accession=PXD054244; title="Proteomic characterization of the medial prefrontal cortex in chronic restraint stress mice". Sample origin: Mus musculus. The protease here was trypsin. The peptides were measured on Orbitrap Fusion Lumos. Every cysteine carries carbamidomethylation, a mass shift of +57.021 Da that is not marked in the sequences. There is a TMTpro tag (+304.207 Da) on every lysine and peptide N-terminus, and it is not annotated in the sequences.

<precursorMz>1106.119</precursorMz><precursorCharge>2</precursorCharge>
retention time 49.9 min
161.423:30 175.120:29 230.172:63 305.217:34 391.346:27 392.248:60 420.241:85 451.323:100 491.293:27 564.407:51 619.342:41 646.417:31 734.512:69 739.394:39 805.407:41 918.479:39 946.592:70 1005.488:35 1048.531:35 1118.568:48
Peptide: DAQEGLAEFPDGLIK
Assignment confidence: 0.99
PTMs: only the fixed ones | Molecular formula: C87[13C]14H161N19[15N]4O31 | Calculated monoisotopic mass: 2210.2080 Da | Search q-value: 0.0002
Explained peaks:
305.22	whole tag
392.25	a1
420.24	b1
451.32	y1
564.41	y2
619.34	b3
734.51	y4
805.41	b5
918.48	b6
946.59	y6
1118.57	b8